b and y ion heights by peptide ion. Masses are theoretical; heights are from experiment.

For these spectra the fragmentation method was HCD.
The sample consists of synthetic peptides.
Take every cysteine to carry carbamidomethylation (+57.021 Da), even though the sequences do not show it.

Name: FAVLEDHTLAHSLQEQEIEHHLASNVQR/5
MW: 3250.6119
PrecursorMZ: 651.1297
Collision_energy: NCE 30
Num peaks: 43
175.119 23 y1
219.113 100 b2
303.178 6 y2
318.181 17 b3
402.246 3 y3
412.212 3 b11 3+
441.223 3 b12 3+
457.224 2 b8 2+
462.754 40 y8 2+
516.289 7 y4
531.284 29 y9 2+
595.805 7 y10 2+
603.321 27 y5
606.634 3 y15 3+
607.304 4 b16 3+
644.329 4 y16 3+
650.318 7 b17 3+
652.347 58 y11 2+
661.330 6 b12 2+
673.340 10 y17 3+
674.358 55 y6
716.868 15 y12 2+
717.872 11 b13 2+
719.026 9 y18 3+
780.400 11 y20 3+
780.898 11 y13 2+
781.902 10 b14 2+
787.442 38 y7
814.082 10 y21 3+
845.419 26 y14 2+
846.423 15 b15 2+
859.769 9 y22 3+
860.094 8 b22 3+
898.111 11 y23 3+
909.448 22 y15 2+
910.452 11 b16 2+
924.501 16 y8
941.125 17 y24 3+
965.990 12 y16 2+
978.820 10 y25 3+
1009.506 16 y17 2+
1061.560 5 y9
1078.036 5 y18 2+

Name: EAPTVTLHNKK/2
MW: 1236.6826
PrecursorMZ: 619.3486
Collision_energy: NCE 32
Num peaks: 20
147.113 6 y1
201.087 5 b2
275.208 3 y2
298.140 1 b3
370.724 1 y6 2+
389.251 6 y3
420.259 3 y7 2+
470.782 4 y8 2+
498.256 1 b5
519.309 100 y9 2+
526.310 10 y4
554.827 7 y10 2+
599.304 1 b6
639.394 7 y5
740.441 22 y6
839.510 12 y7
849.446 1 b8
940.557 11 y8
963.489 1 b9
1037.610 12 y9

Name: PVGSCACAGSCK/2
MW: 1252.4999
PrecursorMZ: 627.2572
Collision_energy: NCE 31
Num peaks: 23
147.113 5 y1
197.128 35 b2
254.150 11 b3
307.143 6 y2
341.182 5 b4
394.175 4 y3
451.197 11 y4
457.170 2 y8 2+
500.686 1 y9 2+
501.213 2 b5
522.234 9 y5
529.197 1 y10 2+
572.250 3 b6
578.731 11 y11 2+
682.265 11 y6
732.280 2 b7
753.302 13 y7
803.317 2 b8
913.332 13 y8
947.371 2 b10
1000.365 11 y9
1057.386 100 y10
1156.454 16 y11

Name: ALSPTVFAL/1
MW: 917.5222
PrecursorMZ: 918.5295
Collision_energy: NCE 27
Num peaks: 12
185.128 1 b2
203.139 2 y2
272.160 6 b3
350.207 3 y3
369.213 7 b4
449.276 5 y4
470.261 14 b5
569.329 72 b6
647.376 100 y6
716.398 59 b7
734.408 31 y7
787.435 53 b8

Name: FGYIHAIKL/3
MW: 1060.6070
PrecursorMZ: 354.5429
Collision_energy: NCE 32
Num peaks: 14
132.102 55 y1
205.097 19 b2
260.197 100 y2
291.192 64 y5 2+
309.655 3 b5 2+
347.734 22 y6 2+
368.160 12 b3
373.281 28 y3
444.318 34 y4
457.777 12 y8 2+
581.377 75 y5
618.303 4 b5
689.341 5 b6
694.461 16 y6

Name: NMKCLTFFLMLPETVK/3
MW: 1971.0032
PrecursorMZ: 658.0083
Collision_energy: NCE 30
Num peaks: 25
147.113 4 y1
246.091 4 b2
246.181 1 y2
287.166 3 y5 2+
343.708 1 y6 2+
347.229 10 y3
374.186 3 b3
374.678 3 b6 2+
448.212 7 b7 2+
476.271 3 y4
521.746 12 b8 2+
534.216 1 b4
573.324 100 y5
578.288 5 b9 2+
647.300 5 b5
686.408 46 y6
748.348 12 b6
817.449 72 y7
895.416 30 b7
930.533 33 y8
1042.485 22 b8
1077.601 12 y9
1155.569 7 b9
1224.670 3 y10
1286.609 1 b10

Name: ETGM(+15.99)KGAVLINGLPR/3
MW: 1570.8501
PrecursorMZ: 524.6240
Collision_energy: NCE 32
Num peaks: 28
136.589 1 y2 2+
175.119 4 y1
231.098 2 b2
272.172 15 y2
278.664 1 y5 2+
335.206 2 y6 2+
346.158 1 b7 2+
385.256 4 y3
395.692 2 b8 2+
435.154 1 b4
442.277 35 y4
452.234 2 b9 2+
556.320 100 y5
563.249 1 b5
569.359 1 y11 2+
594.308 1 b12 2+
620.271 1 b6
669.404 37 y6
671.387 3 y13 2+
691.308 7 b7
721.911 1 y14 2+
782.488 10 y7
790.376 15 b8
881.557 1 y8
903.460 11 b9
952.594 1 y9
1009.615 2 y10
1016.544 1 b10

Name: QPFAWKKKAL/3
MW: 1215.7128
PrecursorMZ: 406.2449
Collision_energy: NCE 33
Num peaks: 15
132.102 58 y1
203.139 27 y2
294.216 10 y5 2+
331.234 59 y3
387.255 66 y6 2+
422.774 100 y7 2+
459.329 90 y4
496.308 55 y8 2+
507.798 8 b8 2+
543.316 54 b9 2+
544.834 10 y9 2+
587.424 93 y5
773.503 27 y6
844.540 9 y7
991.609 3 y8

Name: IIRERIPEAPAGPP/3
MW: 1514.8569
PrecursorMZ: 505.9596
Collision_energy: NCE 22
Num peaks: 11
116.071 1 y1
213.123 13 y2
270.145 2 y3
504.303 1 b8 2+
539.822 2 b9 2+
588.348 1 b10 2+
623.867 9 b11 2+
645.352 1 y12 2+
652.378 100 b12 2+
700.904 1 b13 2+
701.894 1 y13 2+

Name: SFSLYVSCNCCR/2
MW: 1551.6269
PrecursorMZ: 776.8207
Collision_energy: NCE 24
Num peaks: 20
175.119 2 y1
235.108 11 b2
322.140 16 b3
335.150 4 y2
435.224 9 b4
478.181 2 y7 2+
495.180 5 y3
559.712 8 y8 2+
598.287 12 b5
609.223 9 y4
616.254 4 y9 2+
659.771 8 y10 2+
697.356 8 b6
769.254 21 y5
784.388 2 b7
856.286 100 y6
955.354 68 y7
1118.418 51 y8
1231.502 7 y9
1318.534 10 y10

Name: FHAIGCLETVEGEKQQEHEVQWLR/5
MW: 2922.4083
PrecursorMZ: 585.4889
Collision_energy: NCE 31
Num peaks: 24
175.119 25 y1
285.135 20 b2
288.203 8 y2
343.658 11 b6 2+
356.172 25 b3
469.256 18 b4
474.282 11 y3
484.259 15 y7 2+
526.277 24 b5
556.281 26 y13 3+
599.296 43 y14 3+
602.341 16 y4
632.318 41 y15 3+
666.001 100 y16 3+
686.308 73 b6
701.409 15 y5
709.015 56 y17 3+
740.886 15 y11 2+
746.710 10 y18 3+
799.392 24 b7
830.452 17 y6
833.918 34 y13 2+
898.440 51 y14 2+
947.974 11 y15 2+

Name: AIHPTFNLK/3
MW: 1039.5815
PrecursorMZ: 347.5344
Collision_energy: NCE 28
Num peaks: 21
147.113 21 y1
161.597 1 b3 2+
185.128 2 b2
187.624 1 y3 2+
260.197 14 y2
261.158 1 y4 2+
322.187 31 b3
334.182 1 b6 2+
360.208 14 y6 2+
374.240 21 y3
391.203 1 b7 2+
419.240 1 b4
428.737 31 y7 2+
485.279 3 y8 2+
520.288 11 b5
521.308 20 y4
622.356 16 y5
667.356 3 b6
719.409 100 y6
781.399 1 b7
856.468 1 y7

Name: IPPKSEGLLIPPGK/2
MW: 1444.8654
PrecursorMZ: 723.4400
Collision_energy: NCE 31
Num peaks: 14
147.113 29 y1
204.134 56 y2
211.144 14 b2
301.187 12 y3
398.240 100 y4
511.324 2 y5
618.372 6 y12 2+
666.898 72 y13 2+
709.388 3 b7
822.472 9 b8
935.556 42 b9
1010.588 3 y10
1048.640 22 b10
1235.736 20 y12

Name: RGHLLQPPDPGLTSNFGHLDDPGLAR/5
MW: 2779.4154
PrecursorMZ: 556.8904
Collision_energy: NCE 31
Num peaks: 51
175.119 5 y1
176.098 1 b3 2+
232.640 3 b4 2+
246.156 3 y2
257.161 6 y5 2+
268.161 4 b7 3+
289.182 5 b5 2+
338.854 1 b9 3+
351.189 11 b3
353.211 41 b6 2+
359.240 3 y3
371.205 1 b10 3+
390.212 1 b11 3+
401.738 11 b7 2+
416.262 6 y4
450.264 1 b8 2+
461.589 1 b13 3+
464.273 11 b4
497.259 8 y9 2+
500.579 2 y14 3+
507.778 47 b9 2+
513.314 100 y5
525.770 8 y10 2+
556.304 4 b10 2+
557.281 4 y16 3+
577.357 23 b5
577.637 1 b16 3+
584.815 45 b11 2+
589.632 9 y17 3+
599.304 11 y11 2+
628.341 7 y6
641.357 5 b12 2+
656.326 16 y12 2+
660.325 1 y19 3+
692.676 1 y20 3+
699.842 27 y13 2+
705.415 79 b6
743.368 11 y7
750.365 34 y14 2+
802.468 1 b7
806.908 4 y15 2+
835.418 5 y16 2+
856.438 11 y24 3+
856.452 11 y8
875.445 4 y25 3+
883.945 2 y17 2+
993.511 3 y9
1014.548 8 b9
1050.533 5 y10
1168.622 2 b11
1197.601 1 y11